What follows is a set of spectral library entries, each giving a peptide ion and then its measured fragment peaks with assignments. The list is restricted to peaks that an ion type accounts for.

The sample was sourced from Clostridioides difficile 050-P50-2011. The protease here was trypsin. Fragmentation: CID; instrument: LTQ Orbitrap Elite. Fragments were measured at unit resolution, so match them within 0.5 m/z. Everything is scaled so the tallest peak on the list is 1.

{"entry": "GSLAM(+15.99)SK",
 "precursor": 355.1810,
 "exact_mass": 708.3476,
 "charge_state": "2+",
 "mz": [117.1,145.0,234.1,240.1,258.1,283.2,326.7,329.2,346.3,381.2,452.3,453.3,476.3,565.4,566.3],
 "intensity": [0.030,0.082,0.032,0.206,0.053,0.339,0.052,0.044,1.000,0.078,0.517,0.060,0.028,0.373,0.068],
 "ann": ["a_2","b_2","y_2","b_3-18","b_3","y_5^2+","y_6^2+","b_4","precursor-18^2+","y_3","y_4","y_4 isotope","b_5","y_5","y_5 isotope"]}
ID confidence: 0.99

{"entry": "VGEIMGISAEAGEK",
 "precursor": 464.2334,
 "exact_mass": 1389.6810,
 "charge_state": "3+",
 "mz": [333.2,346.3,399.4,404.3,405.2,420.8,530.4,533.3,587.4,604.4,691.4,692.3,700.4,701.5],
 "intensity": [0.121,1.000,0.162,0.373,0.120,0.487,0.156,0.458,0.709,0.418,0.903,0.167,0.631,0.216],
 "ann": ["y_3","y_7^2+","b_4","y_4","y_4 isotope","b_9-18^2+","b_5","y_5","b_6","y_6","y_7","y_7 isotope","b_7","b_7 isotope"]}
ID confidence: 0.99

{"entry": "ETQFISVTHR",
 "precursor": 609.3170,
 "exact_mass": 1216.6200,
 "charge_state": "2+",
 "mz": [312.2,341.1,359.1,413.2,414.2,478.3,485.5,488.3,506.2,512.3,513.4,545.0,599.3,600.4,712.4,713.5,859.5,860.5,987.6],
 "intensity": [0.023,0.067,0.027,0.071,0.011,0.021,0.095,0.097,0.033,0.053,0.012,0.044,0.353,1.000,0.174,0.044,0.110,0.042,0.023],
 "ann": ["y_2","b_3-18","b_3","y_3","y_3 isotope","a_4","y_8-18^2+","b_4-18","b_4","y_4","y_4 isotope","y_9^2+","y_5","precursor-18^2+","y_6","y_6 isotope","y_7","y_7 isotope","y_8"]}
ID confidence: 0.99

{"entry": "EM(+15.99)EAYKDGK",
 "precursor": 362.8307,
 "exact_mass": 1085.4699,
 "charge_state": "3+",
 "mz": [204.1,224.2,259.0,305.8,319.2,341.3,356.9,388.1,389.1,396.8,405.8,442.3,479.4],
 "intensity": [0.258,0.100,0.388,0.304,0.075,1.000,0.407,0.219,0.058,0.326,0.930,0.174,0.527],
 "ann": ["y_2","y_4^2+","b_2-18","y_5^2+","y_3","y_6^2+","precursor-18^3+","b_3-18","b_3-18 isotope","y_7-18^2+","y_7^2+","b_7^2+","y_8^2+"]}
ID confidence: 0.99

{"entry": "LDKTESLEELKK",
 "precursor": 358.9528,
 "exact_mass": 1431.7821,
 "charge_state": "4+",
 "mz": [194.7,340.3,380.5,402.4,424.0,434.9,440.8,517.4,539.1],
 "intensity": [0.047,0.049,0.022,0.118,0.070,0.167,1.000,0.037,0.050],
 "ann": ["y_3^2+","b_3-17","y_6^2+","y_10^3+","y_7^2+","y_11-18^3+","y_11^3+","y_4","y_9^2+"]}
ID confidence: 0.99